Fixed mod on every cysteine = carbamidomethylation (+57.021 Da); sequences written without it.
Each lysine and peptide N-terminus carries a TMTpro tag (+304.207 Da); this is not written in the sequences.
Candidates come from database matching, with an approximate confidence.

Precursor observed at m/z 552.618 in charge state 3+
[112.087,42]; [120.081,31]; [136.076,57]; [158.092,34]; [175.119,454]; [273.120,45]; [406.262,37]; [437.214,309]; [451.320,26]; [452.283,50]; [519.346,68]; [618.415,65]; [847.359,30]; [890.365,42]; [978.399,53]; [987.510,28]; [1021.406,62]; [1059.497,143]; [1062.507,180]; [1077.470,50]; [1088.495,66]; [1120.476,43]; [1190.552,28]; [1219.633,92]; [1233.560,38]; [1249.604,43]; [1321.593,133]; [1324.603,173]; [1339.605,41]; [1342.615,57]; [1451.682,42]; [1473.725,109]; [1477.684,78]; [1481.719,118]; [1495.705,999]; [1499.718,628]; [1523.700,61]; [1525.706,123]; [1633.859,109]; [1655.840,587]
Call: TLVMAVYDFDR with a sodium ion in place of a proton (+21.982 Da) (unlocalised) (90%)
From protein: Synaptotagmin-1 (Syt1, P21707); Organism: Rattus norvegicus; Observed mass: 1654.832 Da
Fragment annotation:
y1 175.119
y3 437.214
b1 406.262
b2 519.346
b3 618.415
b8 1219.633
b10 1481.719
y1-NH3 158.092
y2-NH3 273.120
y7-NH3 890.365
y8-NH3 1021.406
y9-NH3 1120.476
y10-NH3 1233.560
precursor 1655.840
imm R-NH3 112.087
imm F 120.081
imm Y 136.076

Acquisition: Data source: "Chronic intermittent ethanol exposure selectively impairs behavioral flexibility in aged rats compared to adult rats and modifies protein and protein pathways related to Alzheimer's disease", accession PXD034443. Sample origin: Rattus norvegicus. Experimental condition: material: hippocampus; time: aged (70 weeks old at start); tmt mix: ethanol gavage and water gavage rats; fraction: 7. Proteins were subjected to digestion with trypsin. Measurements were performed with Q Exactive HF as the instrument.